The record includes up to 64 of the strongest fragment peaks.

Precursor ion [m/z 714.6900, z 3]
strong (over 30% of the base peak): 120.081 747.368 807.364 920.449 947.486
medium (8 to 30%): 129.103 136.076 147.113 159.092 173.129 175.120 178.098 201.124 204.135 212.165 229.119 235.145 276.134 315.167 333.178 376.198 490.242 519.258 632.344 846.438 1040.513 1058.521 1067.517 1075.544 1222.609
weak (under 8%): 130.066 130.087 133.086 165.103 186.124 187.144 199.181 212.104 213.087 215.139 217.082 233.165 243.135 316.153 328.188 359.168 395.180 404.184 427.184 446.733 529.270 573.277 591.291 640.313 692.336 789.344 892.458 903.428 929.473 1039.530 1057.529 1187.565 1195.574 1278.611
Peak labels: y1 +K = 147.113 | y2 +G = 204.135 | y3 +E = 333.178 | y4 +W = 519.258 | y5 +L = 632.344 | y6 +D = 747.368 | y7 +V = 846.438 | y8 +T = 947.486 | y9 +Q = 1075.544 | y10 +F = 1222.609 | b6 = 692.336 | b7 +D = 807.364 | b8 +I = 920.449 | b9 +F = 1067.517 | b10 +Q = 1195.574 | y1-H2O = 129.103 | y1-NH3 = 130.087 | y2-H2O = 186.124 | y3-H2O = 315.167 | y3-NH3 = 316.153 | y8-H2O = 929.473 | y9-H2O = 1057.529 | y9-NH3 = 1058.521 | y9-H2O²⁺ = 529.270 | b7-H2O = 789.344 | b11-H2O = 1278.611 | int. TV-CO = 173.129 | int. TV = 201.124 | int. TD = 217.082 | int. DI = 229.119 | int. FQ = 276.134 | int. VDL = 328.188 | immonium F = 120.081 | immonium Y = 136.076 | immonium W = 159.092
Peptide call: (ac)-YGINTTDIFQTVDLWEGK
Posterior probability: 0.90
Modified residues: acetylation on the N-terminus
Error: +7.7 ppm
Intensity explained: 76%
Bond coverage: 12 of 17
Observed mass: 2141.048 Da
Order not fixed by the main ion series: Y1-T6

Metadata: The origin of the sample is Homo sapiens. Recorded for this sample: run type: fraction series; strain: HEK293; material: cells; dose: 250 µg peptide; fraction: 03. Digestion enzyme: trypsin. Peptide fragmentation: HCD.